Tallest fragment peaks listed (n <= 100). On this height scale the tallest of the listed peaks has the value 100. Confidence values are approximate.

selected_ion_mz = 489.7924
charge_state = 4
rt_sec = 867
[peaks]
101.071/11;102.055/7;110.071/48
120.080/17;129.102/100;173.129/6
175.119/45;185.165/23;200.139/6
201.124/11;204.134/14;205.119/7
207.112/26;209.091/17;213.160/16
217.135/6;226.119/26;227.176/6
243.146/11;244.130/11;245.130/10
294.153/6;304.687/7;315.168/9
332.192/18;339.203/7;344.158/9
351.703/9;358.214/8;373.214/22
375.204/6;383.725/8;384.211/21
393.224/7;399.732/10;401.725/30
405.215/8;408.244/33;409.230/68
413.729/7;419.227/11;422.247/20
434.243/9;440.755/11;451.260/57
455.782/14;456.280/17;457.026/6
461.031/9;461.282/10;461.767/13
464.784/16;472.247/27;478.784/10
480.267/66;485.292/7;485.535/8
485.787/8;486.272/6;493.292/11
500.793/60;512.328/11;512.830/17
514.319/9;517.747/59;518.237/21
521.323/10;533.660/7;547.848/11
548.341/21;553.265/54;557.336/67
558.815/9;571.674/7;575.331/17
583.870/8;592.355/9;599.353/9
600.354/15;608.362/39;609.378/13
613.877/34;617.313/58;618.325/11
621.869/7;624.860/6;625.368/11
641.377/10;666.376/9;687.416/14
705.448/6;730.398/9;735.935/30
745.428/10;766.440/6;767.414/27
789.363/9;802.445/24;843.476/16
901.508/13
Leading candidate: DKNKPFLLVVGHKAPHR (confidence 90%)
Molecular formula: C90H146N28O21
Theoretical neutral mass: 1955.1217 Da
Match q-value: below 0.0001
Measured neutral mass: 1955.140 Da
Peak labels:
| m/z | ion |
|---|---|
| 175.119 | y1 |
| 409.230 | y3 |
| 205.119 | y3^2+ |
| 480.267 | y4 |
| 608.362 | y5 |
| 304.687 | y5^2+ |
| 745.428 | y6 |
| 373.214 | y6^2+ |
| 802.445 | y7 |
| 401.725 | y7^2+ |
| 901.508 | y8 |
| 451.260 | y8^2+ |
| 500.793 | y9^2+ |
| 557.336 | y10^2+ |
| 613.877 | y11^2+ |
| 687.416 | y12^2+ |
| 735.935 | y13^2+ |
| 533.660 | y14^3+ |
| 571.674 | y15^3+ |
| 461.031 | y16^4+ |
| 244.130 | b2 |
| 486.272 | b4 |
| 730.398 | b6 |
| 843.476 | b7 |
| 422.247 | b7^2+ |
| 478.784 | b8^2+ |
| 226.119 | b2-H2O |
| 413.729 | b7-NH3^2+ |
| 666.376 | b12-NH3^2+ |
| 485.292 | prec-H2O^4+ |
| 485.535 | prec-NH3^4+ |
| 185.165 | int(LV-CO) |
| 200.139 | int(KA) |
| 213.160 | int(LV) |
| 217.135 | int(PF-CO) |
| 227.176 | int(LL) |
| 243.146 | int(KN) |
| 245.130 | int(PF) |
| 358.214 | int(PFL) |
| 393.224 | int(VVGH) |
| 110.071 | immonium H |
| 120.080 | immonium F |
| 461.282 | y16^4+ isotope |
| 485.787 | prec-NH3^4+ isotope |

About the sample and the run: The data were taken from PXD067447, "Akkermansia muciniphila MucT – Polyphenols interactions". Organism: Akkermansia muciniphila ATCC BAA-835. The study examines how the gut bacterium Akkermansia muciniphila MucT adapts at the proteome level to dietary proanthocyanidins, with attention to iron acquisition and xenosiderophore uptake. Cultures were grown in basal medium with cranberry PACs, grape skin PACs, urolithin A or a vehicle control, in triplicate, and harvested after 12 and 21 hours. Experimental condition: strain: MucT (ATCC BAA-835); material: cells; medium: basal medium; treatment: vehicle control; time: 21 h. Protease for the digest: trypsin. Instrument used: Orbitrap Exploris 480. Fragmentation used: HCD.